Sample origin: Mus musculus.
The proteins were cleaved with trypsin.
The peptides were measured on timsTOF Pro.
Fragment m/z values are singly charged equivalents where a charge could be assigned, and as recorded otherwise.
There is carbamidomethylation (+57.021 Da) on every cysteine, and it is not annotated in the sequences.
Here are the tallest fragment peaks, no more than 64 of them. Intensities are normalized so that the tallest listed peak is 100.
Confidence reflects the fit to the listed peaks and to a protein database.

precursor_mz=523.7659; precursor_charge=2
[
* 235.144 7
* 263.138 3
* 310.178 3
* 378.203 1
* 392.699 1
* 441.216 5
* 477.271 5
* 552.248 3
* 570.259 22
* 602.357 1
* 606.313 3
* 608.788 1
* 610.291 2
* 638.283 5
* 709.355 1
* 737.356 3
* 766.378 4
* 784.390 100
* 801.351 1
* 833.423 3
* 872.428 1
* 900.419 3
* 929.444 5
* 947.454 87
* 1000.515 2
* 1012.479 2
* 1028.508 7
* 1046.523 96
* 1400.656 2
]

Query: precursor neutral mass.
Neutral mass: 1045.517 Da; formula: (m/z − 1.00728) × 2.

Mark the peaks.
a2: 235.144
b2: 263.138
y2: 310.178
internal-YK[hydroxyisobutyryl]: 378.203
y5++: 392.699
y3: 441.216
b3: 477.271
y4-H2O: 552.248
y4: 570.259
b4: 606.313
internal-YK[hydroxyisobutyryl]EM: 638.283
a5: 709.355
b5: 737.356
y5-H2O: 766.378
y5: 784.390
a6: 872.428
b6: 900.419
y6-H2O: 929.444
y6: 947.454
p: 1046.523

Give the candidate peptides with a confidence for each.
VYK[hydroxyisobutyryl]EMYK [90%]

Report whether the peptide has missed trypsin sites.
No missed sites.